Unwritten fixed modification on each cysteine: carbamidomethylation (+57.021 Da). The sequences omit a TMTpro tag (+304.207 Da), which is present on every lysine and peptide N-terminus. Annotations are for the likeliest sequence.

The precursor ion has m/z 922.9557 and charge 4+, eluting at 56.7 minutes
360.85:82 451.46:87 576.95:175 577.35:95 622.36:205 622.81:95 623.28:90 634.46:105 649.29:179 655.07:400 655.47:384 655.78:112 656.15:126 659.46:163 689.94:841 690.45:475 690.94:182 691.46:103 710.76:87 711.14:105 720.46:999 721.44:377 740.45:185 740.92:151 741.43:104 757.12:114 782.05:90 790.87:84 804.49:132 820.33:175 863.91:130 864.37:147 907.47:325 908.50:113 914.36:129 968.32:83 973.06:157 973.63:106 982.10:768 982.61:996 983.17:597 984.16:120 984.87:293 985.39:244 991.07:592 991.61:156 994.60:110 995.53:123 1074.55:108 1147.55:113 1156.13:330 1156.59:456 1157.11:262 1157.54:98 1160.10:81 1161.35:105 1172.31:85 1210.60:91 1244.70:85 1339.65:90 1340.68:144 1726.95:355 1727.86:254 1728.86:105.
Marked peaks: y1 = 451.46, y4 = 720.46, y4²⁺ = 360.85, y5²⁺ = 576.95, y7²⁺ = 689.94, y8²⁺ = 740.45, y9²⁺ = 804.49, y12²⁺ = 982.10, y14²⁺ = 1074.55, b4 = 634.46, b6 = 907.47, b7 = 994.60, b9 = 1210.60, b10 = 1339.65, b14 = 1726.95, b14²⁺ = 863.91, b19²⁺ = 1156.13, b13-H2O²⁺ = 790.87, b6 M+1 = 908.50, b14 M+1 = 1727.86
Best candidate: GGSQSWSSEESDGQPEEQTPEKPGDK [99%]
PTMs: only the fixed ones
Formula: C137[13C]21H245N35[15N]6O59
Monoisotopic mass: 3687.7958 Da
Precursor error: -0.6 ppm
Intensity explained: 37%
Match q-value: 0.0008
From protein: DnaJ heat shock protein family (Hsp40) member A4 (DNAJA4, F7DDU9)
Precursor neutral mass: 3687.794 Da

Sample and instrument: Sample source (organism): Macaca mulatta. Conditions of this sample: run type: fraction series; material: seminal fluid; mixed conditions: pre-THC, moderate THC, heavy THC and post-discontinuation samples plus pooled reference. Cleavage enzyme: trypsin. Analysis was carried out on Orbitrap Fusion. Fragment tolerance: 0.5 m/z.